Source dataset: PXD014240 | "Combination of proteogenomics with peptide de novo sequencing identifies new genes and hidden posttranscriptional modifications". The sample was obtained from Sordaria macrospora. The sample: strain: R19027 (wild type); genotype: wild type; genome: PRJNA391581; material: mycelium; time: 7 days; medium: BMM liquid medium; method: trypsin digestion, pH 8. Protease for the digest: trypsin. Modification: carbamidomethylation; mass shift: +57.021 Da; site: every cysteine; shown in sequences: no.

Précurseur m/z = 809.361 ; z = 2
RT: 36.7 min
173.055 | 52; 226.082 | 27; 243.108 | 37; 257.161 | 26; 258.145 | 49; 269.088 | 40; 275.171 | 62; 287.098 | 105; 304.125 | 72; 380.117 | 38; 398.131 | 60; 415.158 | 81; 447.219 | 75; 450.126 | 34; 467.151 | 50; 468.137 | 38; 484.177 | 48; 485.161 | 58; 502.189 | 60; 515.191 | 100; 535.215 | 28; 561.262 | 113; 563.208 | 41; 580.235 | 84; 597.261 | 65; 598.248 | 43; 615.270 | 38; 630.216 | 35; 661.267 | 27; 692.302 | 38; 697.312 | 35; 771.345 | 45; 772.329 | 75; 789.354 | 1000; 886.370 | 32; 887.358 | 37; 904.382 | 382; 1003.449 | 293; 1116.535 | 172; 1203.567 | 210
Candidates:
1. DGNQSLVDPMNGDQK [0.99]
Modifications: none
Chemical formula: C64H104N20O27S
Cleavages seen: 11 of 14
Taxon: Sordaria macrospora
Precursor neutral mass: 1616.707 Da
Order not shown by the fragments: D1-G2, G12-D13, Q14-K15
Peak assignments: 173.055 [b2], 243.108 [int(NQ)], 257.161 [y2-H2O], 258.145 [y2-NH3], 269.088 [b3-H2O], 275.171 [y2], 287.098 [b3], 398.131 [b4-NH3], 415.158 [b4], 447.219 [y4], 484.177 [b5-H2O], 485.161 [b5-NH3], 502.189 [b5], 515.191 [int(PMNGD)], 561.262 [y5], 597.261 [b6-H2O], 598.248 [b6-NH3], 615.270 [b6], 692.302 [y6], 697.312 [b7-NH3], 771.345 [y7-H2O], 772.329 [y7-NH3], 789.354 [y7], 886.370 [y8-H2O], 887.358 [y8-NH3], 904.382 [y8], 1003.449 [y9], 1116.535 [y10], 1203.567 [y11]